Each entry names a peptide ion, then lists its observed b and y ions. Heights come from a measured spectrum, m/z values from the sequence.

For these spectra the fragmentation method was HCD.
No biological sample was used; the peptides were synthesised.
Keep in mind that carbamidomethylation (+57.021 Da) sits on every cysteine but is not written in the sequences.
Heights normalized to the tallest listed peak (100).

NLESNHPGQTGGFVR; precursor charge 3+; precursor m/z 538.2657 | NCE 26
175.119 1 <y1>
228.134 18 <b2>
318.677 1 <y6++>
357.177 5 <b3>
459.743 9 <y9++>
478.277 2 <y4>
528.273 4 <y10++>
535.299 5 <y5>
585.294 4 <y11++>
628.810 35 <y12++>
636.346 4 <y6>
693.331 100 <y13++>
695.311 1 <b6>
749.873 7 <y14++>
821.426 2 <y8>
918.479 14 <y9>

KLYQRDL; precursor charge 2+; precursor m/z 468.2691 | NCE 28
242.186 6 <b2>
345.208 2 <b5++>
347.680 1 <y5++>
402.722 7 <b6++>
405.250 2 <b3>
531.289 14 <y4>
694.352 100 <y5>
807.436 75 <y6>

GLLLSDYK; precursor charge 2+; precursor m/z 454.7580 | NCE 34
147.113 23 <y1>
171.113 41 <b2>
284.197 17 <b3>
310.176 100 <y2>
425.203 16 <y3>
512.235 65 <y4>
625.319 64 <y5>
738.403 46 <y6>

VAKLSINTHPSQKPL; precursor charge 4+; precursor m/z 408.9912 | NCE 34
132.102 2 <y1>
171.113 5 <b2>
229.155 100 <y2>
299.208 1 <b3>
335.200 11 <y6++>
357.250 7 <y3>
403.730 3 <y7++>
412.292 3 <b4>
454.253 1 <y8++>
488.284 2 <y13+++>
499.324 5 <b5>
511.275 6 <y9++>
567.817 2 <y10++>
572.340 4 <y5>
611.333 6 <y11++>
667.875 4 <y12++>
669.393 17 <y6>
806.452 2 <y7>
907.500 2 <y8>
1021.543 2 <y9>

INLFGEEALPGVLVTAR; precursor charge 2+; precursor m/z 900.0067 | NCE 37
175.119 11 <y1>
228.134 88 <b2>
246.156 3 <y2>
341.218 21 <b3>
347.204 8 <y3>
446.272 5 <y4>
559.356 8 <y5>
658.425 2 <y6>
715.446 4 <y7>
812.499 100 <y8>
874.430 1 <b8>
925.583 22 <y9>
996.620 26 <y10>
1125.663 20 <y11>
1254.705 8 <y12>
1311.727 38 <y13>
1458.795 18 <y14>
1571.879 2 <y15>

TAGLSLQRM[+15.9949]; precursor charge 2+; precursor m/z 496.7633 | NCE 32
166.053 17 <y1>
173.092 59 <b2>
230.114 71 <b3>
322.154 9 <y2>
325.668 2 <y5++>
343.198 3 <b4>
382.210 2 <y6++>
430.230 2 <b5>
450.213 24 <y3>
563.297 23 <y4>
650.329 100 <y5>
763.413 12 <y6>
820.435 71 <y7>
827.473 8 <b8>
891.472 6 <y8>